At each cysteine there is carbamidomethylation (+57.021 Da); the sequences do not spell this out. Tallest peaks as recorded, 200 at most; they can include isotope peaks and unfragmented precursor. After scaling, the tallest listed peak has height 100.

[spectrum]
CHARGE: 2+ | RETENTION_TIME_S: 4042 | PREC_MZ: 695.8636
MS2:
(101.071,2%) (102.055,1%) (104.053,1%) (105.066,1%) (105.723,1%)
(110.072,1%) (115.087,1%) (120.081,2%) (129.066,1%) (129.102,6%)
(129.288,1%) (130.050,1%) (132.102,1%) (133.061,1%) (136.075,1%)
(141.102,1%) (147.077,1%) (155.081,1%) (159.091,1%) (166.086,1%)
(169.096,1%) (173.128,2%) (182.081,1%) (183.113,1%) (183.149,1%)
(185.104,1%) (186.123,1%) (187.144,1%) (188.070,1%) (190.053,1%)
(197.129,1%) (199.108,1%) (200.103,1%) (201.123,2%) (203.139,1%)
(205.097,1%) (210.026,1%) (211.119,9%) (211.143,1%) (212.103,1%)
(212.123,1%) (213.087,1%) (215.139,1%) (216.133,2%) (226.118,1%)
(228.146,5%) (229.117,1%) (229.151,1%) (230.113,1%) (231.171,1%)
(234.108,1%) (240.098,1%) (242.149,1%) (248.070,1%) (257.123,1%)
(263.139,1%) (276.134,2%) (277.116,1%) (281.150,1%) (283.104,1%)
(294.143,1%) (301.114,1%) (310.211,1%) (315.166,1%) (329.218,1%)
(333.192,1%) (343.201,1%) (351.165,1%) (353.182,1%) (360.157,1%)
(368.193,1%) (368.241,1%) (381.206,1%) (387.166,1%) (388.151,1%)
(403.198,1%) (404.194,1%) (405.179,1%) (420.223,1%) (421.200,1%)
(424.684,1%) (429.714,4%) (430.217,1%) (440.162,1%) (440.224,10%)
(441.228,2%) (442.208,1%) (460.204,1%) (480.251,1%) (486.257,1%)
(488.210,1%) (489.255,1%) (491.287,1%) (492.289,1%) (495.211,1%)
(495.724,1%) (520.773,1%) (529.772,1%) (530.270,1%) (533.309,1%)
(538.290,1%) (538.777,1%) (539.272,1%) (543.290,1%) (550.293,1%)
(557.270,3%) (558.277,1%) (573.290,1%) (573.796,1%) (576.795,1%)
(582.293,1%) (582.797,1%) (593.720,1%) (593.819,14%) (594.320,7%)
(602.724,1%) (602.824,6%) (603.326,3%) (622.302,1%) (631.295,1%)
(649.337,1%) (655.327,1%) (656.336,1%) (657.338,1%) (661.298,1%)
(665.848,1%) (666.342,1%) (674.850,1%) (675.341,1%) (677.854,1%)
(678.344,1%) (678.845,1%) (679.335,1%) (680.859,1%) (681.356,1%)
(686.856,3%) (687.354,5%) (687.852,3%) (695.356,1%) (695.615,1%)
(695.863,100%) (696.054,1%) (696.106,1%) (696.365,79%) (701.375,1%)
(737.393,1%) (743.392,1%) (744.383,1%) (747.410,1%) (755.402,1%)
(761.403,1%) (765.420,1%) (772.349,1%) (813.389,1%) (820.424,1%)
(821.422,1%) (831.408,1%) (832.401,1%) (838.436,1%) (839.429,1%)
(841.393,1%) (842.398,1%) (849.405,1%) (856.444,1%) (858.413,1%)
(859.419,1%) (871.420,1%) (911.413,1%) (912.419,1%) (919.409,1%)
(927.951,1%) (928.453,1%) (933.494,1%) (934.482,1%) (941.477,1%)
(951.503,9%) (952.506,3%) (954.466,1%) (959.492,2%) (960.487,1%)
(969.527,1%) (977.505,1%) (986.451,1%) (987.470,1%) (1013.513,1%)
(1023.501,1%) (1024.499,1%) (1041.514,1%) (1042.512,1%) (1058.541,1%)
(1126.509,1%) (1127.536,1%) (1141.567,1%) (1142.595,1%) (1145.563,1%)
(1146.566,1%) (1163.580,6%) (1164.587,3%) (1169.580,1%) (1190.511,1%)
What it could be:
* ARPDFRDISKW (very strong, 99%)
Molecular formula: C63H95N19O17
Backbone bonds with an ion: 7 of 10
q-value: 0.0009
Neutral mass: 1389.713 Da
Assigned peaks:
- 205.097: y1
- 333.192: y2
- 420.223: y3
- 533.309: y4
- 951.503: y7
- 1163.580: y9
- 582.293: y9++
- 228.146: b2
- 440.224: b4
- 743.392: b6
- 858.413: b7
- 429.714: b7++
- 486.257: b8++
- 1058.541: b9
- 529.772: b9++
- 593.819: b10++
- 403.198: y3-NH3
- 933.494: y7-H2O
- 934.482: y7-NH3
- 1145.563: y9-H2O
- 1146.566: y9-NH3
- 573.290: y9-H2O++
- 211.119: b2-NH3
- 841.393: b7-NH3
- 421.200: b7-NH3++
- 1041.514: b9-NH3
- 520.773: b9-H2O++
- 686.856: parent-H2O++
- 687.354: parent-NH3++
- 695.863: parent++
- 173.128: internal-IS-CO
- 183.113: internal-IS-H2O
- 201.123: internal-IS
- 213.087: internal-PD
- 216.133: internal-SK
- 229.117: internal-DI
- 329.218: internal-ISK
- 360.157: internal-PDF
- 120.081: immonium F
- 159.091: immonium W
- 212.123: b2-NH3 isotope
- 229.151: b2 isotope
- 430.217: b7++ isotope
- 441.228: b4 isotope
- 530.270: b9++ isotope
- 573.796: y9-H2O++ isotope
- 582.797: y9++ isotope
- 594.320: b10++ isotope
- 687.852: parent-NH3++ isotope
- 696.365: parent++ isotope
- 842.398: b7-NH3 isotope
- 859.419: b7 isotope
- 952.506: y7 isotope
- 1042.512: b9-NH3 isotope
- 1164.587: y9 isotope

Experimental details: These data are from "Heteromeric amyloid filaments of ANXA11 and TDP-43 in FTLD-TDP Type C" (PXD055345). The sample was prepared from Homo sapiens. Sarkosyl-insoluble filaments were extracted from cortex of individuals with FTLD-TDP Type C and analysed by chymotryptic peptide mass spectrometry. The aim was to identify the proteins that make up the filaments, including ANXA11 together with TDP-43. Runs are STAGE-tip peptide fractions from two individuals. Recorded for this sample: material: prefrontal cortex, sarkosyl-insoluble filament extract; clinical group: FTLD-TDP type C; extract: sarkosyl-insoluble, chymotrypsin digest; fraction: 2. Digestion was done with chymotrypsin. Data were collected with HCD fragmentation on Q Exactive Plus.